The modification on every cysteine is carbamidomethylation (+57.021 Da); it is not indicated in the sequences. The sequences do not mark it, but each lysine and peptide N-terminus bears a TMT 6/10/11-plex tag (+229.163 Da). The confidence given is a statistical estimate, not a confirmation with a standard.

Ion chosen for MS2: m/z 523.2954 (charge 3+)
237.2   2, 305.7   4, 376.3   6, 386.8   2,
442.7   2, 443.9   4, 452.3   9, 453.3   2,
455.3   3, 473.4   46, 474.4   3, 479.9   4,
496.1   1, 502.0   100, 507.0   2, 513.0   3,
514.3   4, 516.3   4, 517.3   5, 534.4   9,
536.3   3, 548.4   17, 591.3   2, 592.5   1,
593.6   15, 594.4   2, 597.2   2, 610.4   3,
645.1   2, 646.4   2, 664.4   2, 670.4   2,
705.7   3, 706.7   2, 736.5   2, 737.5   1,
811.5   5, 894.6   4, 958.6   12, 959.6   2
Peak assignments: 376.3 y1 +K, 473.4 y2 +P, 610.4 y3 +H, 305.7 y3^2, 664.4 b4, 811.5 b5 +F, 958.6 b6 +F, 479.9 b6^2, 548.4 b7^2 +H, 455.3 y2-H2O, 646.4 b4-H2O, 517.3 parent-H2O^3, 474.4 y2 iso1, 959.6 b6 iso1
Leading candidate: SIM(+15.99)SFFHPK
Confidence: near certain, 99%
Close rivals: nothing close
Modified residues: oxidation on M3
Formula: C68[13C]8H116N14[15N]2O17S
Mass error: +0.6 ppm
Matched intensity: 38%
Backbone bonds with an ion: 5 of 8
From protein: DNA ligase 1 (LIG1, P18858)
Location: 4-12
Protein's organism: Homo sapiens
Observed mass: 1566.864 Da
Stretches of unproven order: S1-S4

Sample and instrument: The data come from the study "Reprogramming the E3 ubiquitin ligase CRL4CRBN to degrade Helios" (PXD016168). Species of origin: Homo sapiens. Sample details: run type: fraction series; strain: Jurkat; material: cells; health: T-cell acute lymphoblastic leukemia cell line; time: 4 hours; tmt channels: vehicle (DMSO) x3, ALV1 1 µM, ALV2 1 µM; fraction: 8. The enzyme used for digestion was trypsin. Spectra were recorded on Orbitrap Fusion Lumos using CID fragmentation. Fragments were measured at unit resolution, so match them within 0.5 m/z.